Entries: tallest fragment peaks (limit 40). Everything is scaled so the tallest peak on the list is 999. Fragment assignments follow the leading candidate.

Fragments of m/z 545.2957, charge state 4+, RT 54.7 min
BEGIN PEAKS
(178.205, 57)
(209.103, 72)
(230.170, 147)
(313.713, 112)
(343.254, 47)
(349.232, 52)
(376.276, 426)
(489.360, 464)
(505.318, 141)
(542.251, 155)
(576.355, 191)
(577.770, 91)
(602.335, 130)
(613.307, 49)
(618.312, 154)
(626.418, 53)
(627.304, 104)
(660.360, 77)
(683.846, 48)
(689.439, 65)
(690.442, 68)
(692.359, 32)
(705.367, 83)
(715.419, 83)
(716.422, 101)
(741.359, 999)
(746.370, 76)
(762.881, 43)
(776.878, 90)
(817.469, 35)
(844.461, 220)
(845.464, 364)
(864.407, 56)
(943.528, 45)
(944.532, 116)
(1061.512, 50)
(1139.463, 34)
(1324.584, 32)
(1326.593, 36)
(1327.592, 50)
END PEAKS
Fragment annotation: y1 376.276; y2 489.360; y3 626.418; y3^2 313.713; y4^2 349.232; y10^2 660.360; b1 343.254; b3 618.312; b4 746.370; whole tag 230.170
Sequences that fit: {"[+229.1629]-IC[+57.0215]DQISDAVLDAHLK[+229.1629] and a sodium ion in place of a proton (+21.982 Da), position not fixed by the fragments": "90%"}
Protein match: S-adenosylmethionine synthase isoform type-1 (Mat1a, Q91X83)
Residues: 34-48
Organism: Mus musculus

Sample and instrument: In terms of species, the sample is from Mus musculus. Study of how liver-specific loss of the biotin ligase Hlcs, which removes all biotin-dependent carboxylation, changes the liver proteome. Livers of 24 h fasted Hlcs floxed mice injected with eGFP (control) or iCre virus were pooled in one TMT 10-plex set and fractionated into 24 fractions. Conditions of this sample: run type: fraction series; material: liver; genotype: Hlcs floxed; time: 24 h fasted; tmt mix: eGFP-injected control and iCre-injected Hlcs liver knockout; fraction: 2. The proteins had been digested by trypsin. Fragmentation: HCD; instrument: Orbitrap Fusion Lumos.